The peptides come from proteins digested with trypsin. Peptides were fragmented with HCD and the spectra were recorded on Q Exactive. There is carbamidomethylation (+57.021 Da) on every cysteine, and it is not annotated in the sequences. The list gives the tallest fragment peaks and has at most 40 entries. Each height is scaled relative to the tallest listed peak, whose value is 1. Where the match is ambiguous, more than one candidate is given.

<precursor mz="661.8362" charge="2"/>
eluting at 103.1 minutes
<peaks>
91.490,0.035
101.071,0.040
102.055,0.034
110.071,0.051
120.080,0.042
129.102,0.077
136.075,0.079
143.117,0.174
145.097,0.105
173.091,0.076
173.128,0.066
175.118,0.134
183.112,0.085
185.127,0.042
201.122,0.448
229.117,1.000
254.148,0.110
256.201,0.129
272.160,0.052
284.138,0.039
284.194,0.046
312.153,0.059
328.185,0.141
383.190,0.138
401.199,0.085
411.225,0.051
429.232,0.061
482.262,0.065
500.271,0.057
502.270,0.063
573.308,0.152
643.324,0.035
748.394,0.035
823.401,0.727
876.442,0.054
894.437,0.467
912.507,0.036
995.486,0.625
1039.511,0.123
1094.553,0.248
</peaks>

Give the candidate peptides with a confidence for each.
VEVTAYSANNVR
Confidence: 0.99

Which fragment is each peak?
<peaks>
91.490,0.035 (unassigned)
101.071,0.040 (unassigned)
102.055,0.034 (Imm-E)
110.071,0.051 (unassigned)
120.080,0.042 (unassigned)
129.102,0.077 (unassigned)
136.075,0.079 (Imm-Y)
143.117,0.174 (unassigned)
145.097,0.105 (internal-TA-CO)
173.091,0.076 (internal-TA)
173.128,0.066 (unassigned)
175.118,0.134 (y1)
183.112,0.085 (unassigned)
185.127,0.042 (unassigned)
201.122,0.448 (a2)
229.117,1.000 (b2)
254.148,0.110 (internal-VTA-H2O)
256.201,0.129 (unassigned)
272.160,0.052 (internal-VTA)
284.138,0.039 (unassigned)
284.194,0.046 (unassigned)
312.153,0.059 (unassigned)
328.185,0.141 (b3)
383.190,0.138 (unassigned)
401.199,0.085 (internal-EVTA)
411.225,0.051 (b4-H2O)
429.232,0.061 (b4)
482.262,0.065 (b5-H2O)
500.271,0.057 (b5)
502.270,0.063 (y4)
573.308,0.152 (y5)
643.324,0.035 (unassigned)
748.394,0.035 (unassigned)
823.401,0.727 (y7)
876.442,0.054 (unassigned)
894.437,0.467 (y8)
912.507,0.036 (unassigned)
995.486,0.625 (y9)
1039.511,0.123 (unassigned)
1094.553,0.248 (y10)
</peaks>

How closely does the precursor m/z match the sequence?
The error is -3.6 ppm, given a calculated m/z of 661.8386.